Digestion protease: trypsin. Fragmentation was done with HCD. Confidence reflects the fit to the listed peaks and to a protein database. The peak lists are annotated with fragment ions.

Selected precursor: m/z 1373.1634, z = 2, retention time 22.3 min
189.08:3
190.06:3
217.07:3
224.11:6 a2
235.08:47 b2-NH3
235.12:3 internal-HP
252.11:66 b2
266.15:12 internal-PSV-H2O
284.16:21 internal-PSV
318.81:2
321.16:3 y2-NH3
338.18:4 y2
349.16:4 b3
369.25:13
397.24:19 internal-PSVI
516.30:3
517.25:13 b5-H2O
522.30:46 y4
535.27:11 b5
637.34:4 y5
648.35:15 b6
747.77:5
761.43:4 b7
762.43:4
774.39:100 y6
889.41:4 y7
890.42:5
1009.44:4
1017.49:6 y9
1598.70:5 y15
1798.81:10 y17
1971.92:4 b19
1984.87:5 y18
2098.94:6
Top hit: NHPSVIIWSLGNESGHGAN(deam)HDALYR
Match confidence: very high, 99%
Lower-ranked matches: none close
Elemental formula: C120H177N37O38 | Share of listed intensity explained: 89% | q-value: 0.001 | Neutral mass: 2744.312 Da | Stretches of unproven order: N1-H2, S4-V5, S9-L10, G11-H16, G17-A18, A22-L23, Y24-R25